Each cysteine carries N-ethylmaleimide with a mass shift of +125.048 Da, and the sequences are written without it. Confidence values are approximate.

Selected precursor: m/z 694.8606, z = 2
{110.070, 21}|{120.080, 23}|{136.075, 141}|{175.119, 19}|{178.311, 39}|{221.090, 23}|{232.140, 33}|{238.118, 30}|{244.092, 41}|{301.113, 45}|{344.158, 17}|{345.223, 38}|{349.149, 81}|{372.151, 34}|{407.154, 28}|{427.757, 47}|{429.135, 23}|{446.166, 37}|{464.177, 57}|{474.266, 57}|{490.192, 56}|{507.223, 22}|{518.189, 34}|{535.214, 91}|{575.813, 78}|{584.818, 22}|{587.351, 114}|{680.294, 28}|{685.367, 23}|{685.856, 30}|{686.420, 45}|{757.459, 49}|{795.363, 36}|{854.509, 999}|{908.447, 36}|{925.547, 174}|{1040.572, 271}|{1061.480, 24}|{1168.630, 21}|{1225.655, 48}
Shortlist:
1. YGQDAPAVLELGR: 99%
PTMs: none; Error: -2.1 ppm; Intensity explained: 87%; Backbone bonds with an ion: 12 of 12; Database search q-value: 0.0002; Neutral mass: 1387.707 Da; Stretches of unproven order: none
Peaks accounted for: 136.075 Y immonium, 175.119 y1, 221.090 b2, 232.140 y2, 244.092 int(QD), 301.113 int(GQD), 345.223 y3, 349.149 b3, 372.151 int(GQDA), 427.757 y8(2+), 446.166 b4-18, 464.177 b4, 474.266 y4, 507.223 a5, 518.189 b5-17, 535.214 b5, 575.813 y11-18(2+), 584.818 y11(2+), 587.351 y5, 685.856 precursor-18(2+), 686.420 y6, 757.459 y7, 854.509 y8, 925.547 y9, 1040.572 y10, 1168.630 y11, 1225.655 y12

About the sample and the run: Organisms in this study: Yarrowia lipolytica and Rhodotorula toruloides. The sample: strain: IFO0880; material: cells; method: label-free data-dependent acquisition, Orbitrap Fusion Lumos. Enzyme used for proteolysis: trypsin. Tandem mass spectra were obtained by HCD.